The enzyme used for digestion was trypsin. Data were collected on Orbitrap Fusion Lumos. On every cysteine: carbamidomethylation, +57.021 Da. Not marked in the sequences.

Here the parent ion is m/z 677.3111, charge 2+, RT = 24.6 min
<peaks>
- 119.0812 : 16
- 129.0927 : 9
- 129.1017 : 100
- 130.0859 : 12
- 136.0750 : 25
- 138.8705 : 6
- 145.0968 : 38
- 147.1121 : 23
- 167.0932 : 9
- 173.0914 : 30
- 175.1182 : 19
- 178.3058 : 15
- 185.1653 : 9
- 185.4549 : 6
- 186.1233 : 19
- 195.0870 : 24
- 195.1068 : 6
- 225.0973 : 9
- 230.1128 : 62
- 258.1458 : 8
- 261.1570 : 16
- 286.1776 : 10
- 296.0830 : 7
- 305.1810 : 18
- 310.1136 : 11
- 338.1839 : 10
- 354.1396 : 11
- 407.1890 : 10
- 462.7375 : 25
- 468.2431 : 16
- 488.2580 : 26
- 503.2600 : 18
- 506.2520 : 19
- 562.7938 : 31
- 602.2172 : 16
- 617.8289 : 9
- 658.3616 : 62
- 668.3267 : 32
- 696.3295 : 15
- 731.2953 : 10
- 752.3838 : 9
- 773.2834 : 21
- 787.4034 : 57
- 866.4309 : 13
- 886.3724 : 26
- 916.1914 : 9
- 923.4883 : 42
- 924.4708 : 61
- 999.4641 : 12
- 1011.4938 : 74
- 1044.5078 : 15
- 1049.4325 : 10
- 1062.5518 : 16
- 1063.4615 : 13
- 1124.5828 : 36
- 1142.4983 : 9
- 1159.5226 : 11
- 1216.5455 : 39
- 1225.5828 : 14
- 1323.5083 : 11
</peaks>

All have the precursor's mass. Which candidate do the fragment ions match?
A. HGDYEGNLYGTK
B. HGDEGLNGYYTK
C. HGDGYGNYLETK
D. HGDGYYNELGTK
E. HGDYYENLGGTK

Answer: A
Matched b and y fragment ions: 13 for A, 6 for B, 6 for C, 8 for D and 8 for E.

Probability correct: 0.99
What each peak is: y1-H2O (129.1017), y1-NH3 (130.0859), imm. Y (136.0750), y1 (147.1121), a2 (167.0932), b2 (195.0870), y3 (305.1810), b3 (310.1136), y4 (468.2431), b5 (602.2172), y7 (752.3838), b7 (773.2834), b8 (886.3724), y9 (1044.5078), b9 (1049.4325), y10-NH3 (1142.4983), y10 (1159.5226), y11 (1216.5455)